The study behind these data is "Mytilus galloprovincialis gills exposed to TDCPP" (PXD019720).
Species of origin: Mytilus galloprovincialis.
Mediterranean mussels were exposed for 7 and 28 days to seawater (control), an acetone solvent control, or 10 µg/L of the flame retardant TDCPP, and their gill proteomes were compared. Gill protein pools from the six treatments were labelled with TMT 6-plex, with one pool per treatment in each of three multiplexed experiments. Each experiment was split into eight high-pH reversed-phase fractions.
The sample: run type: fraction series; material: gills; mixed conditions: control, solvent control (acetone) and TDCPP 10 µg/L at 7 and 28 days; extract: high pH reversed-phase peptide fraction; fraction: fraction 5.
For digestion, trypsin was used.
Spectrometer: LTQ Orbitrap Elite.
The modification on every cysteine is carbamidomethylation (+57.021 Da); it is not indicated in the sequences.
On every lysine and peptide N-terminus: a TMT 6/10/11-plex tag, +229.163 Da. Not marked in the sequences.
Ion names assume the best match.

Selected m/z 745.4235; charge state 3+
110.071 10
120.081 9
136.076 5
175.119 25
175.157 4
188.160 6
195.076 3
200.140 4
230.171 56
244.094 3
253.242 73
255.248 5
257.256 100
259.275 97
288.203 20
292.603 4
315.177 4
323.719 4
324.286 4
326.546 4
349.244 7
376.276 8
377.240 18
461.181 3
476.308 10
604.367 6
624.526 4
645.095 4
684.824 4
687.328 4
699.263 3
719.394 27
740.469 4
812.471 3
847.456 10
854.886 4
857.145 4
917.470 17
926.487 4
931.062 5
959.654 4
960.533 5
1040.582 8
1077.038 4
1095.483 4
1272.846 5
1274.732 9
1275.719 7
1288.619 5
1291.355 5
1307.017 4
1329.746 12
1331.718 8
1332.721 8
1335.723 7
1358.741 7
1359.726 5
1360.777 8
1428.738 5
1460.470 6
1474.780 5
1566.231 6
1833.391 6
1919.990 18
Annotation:
y_1 +R: 175.119
y_2 +L: 288.203
y_8: 917.470
y_9 +K: 1274.732
b_1 +F: 377.240
b_2 +V: 476.308
b_3 +Q: 604.367
b_4 +D: 719.394
b_5 +Q: 847.456
b_6 +L: 960.533
a_1: 349.244
imm(F): 120.081
cleaved tag: 230.171
Sequences that fit:
1. FVQDQLKGDNITELR (confidence 0.99)
PTMs: only the fixed ones; Mass error: +0.6 ppm; Matched intensity: 29%; Cleavages seen: 9 of 14; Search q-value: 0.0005; Measured neutral mass: 2233.249 Da